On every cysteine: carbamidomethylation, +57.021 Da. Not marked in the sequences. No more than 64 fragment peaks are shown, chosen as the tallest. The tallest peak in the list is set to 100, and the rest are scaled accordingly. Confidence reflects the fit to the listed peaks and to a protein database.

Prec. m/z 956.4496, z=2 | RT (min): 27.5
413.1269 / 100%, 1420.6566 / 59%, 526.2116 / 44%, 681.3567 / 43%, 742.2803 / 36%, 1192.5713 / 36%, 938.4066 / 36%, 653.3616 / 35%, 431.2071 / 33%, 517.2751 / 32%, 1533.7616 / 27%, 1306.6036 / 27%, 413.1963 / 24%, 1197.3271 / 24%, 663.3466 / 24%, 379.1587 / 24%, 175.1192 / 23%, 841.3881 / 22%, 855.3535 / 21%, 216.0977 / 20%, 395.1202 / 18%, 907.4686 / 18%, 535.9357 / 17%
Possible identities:
1. NTYINNGNNNYLENVR: 0.99
Modified residues: none
Chemical formula: C80H122N26O29
Precursor error: -1.3 ppm
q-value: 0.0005
Order taken from the database: N1-T2, G7-N9, N10-L12, E13-V15
Identified fragments: 175.1192: y1, 216.0977: b2, 379.1587: b3, 517.2751: y4, 907.4686: y7, 1192.5713: y10, 1306.6036: y11, 1420.6566: y12, 1533.7616: y13

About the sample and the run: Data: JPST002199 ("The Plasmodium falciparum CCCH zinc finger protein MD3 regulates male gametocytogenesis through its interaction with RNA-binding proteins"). Sample conditions: organism: Plasmodium falciparum. The proteins were cleaved with trypsin. The fragmentation method was HCD.